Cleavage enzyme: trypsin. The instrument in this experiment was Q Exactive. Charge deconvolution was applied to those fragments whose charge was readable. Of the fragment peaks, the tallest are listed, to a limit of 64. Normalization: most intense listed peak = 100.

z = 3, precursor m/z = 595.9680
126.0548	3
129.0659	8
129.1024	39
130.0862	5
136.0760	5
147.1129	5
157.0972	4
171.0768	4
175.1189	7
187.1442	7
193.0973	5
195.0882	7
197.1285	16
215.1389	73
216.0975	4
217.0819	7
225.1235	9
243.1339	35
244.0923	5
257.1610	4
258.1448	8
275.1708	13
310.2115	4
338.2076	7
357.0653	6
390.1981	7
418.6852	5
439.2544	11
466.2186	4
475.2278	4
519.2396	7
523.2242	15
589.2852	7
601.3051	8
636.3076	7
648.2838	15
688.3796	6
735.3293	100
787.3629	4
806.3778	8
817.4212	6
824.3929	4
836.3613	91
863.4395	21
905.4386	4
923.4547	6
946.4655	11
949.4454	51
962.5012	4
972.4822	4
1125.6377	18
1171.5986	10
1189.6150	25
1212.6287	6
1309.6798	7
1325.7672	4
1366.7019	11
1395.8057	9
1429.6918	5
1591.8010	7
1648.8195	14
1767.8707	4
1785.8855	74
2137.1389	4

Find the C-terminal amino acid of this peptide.
R (arginine).

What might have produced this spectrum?
HGAGAEISTVKPENYGR - 99%

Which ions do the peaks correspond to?
175.1189,y1
735.3293,y6
863.4395,y7
962.5012,y8
1591.8010,y15
1648.8195,y16
195.0882,b2
523.2242,b6
636.3076,b7
824.3929,b9
923.4547,b10
806.3778,b16++
905.4386,b10-H2O
1785.8855,precursor
136.0760,Imm-Y